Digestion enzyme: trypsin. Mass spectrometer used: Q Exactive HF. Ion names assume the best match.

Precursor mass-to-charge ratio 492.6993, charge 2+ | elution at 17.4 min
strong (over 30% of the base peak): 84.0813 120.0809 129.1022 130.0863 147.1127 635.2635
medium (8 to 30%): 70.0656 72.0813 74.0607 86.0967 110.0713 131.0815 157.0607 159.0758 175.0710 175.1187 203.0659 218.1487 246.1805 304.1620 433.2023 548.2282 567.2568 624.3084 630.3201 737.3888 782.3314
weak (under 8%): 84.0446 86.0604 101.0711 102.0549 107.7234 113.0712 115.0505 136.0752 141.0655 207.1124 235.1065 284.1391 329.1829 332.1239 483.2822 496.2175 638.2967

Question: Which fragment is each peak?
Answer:
| m/z | ion |
|---|---|
| 175.1187 | y1 |
| 304.1620 | y2 |
| 433.2023 | y3 |
| 548.2282 | y4 |
| 635.2635 | y5 |
| 782.3314 | y6 |
| 203.0659 | b2 |
| 332.1239 | b3-H2O |
| 175.0710 | a2 |
| 84.0446 | E-H2O immonium |
| 102.0549 | E immonium |
| 120.0809 | F immonium |

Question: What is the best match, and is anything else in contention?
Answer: SDFSN(+0.98)EER
Est. probability: 99%

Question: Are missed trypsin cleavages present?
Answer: It has none.

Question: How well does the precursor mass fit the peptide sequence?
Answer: The computed m/z is 492.6989; the error is therefore +0.8 ppm.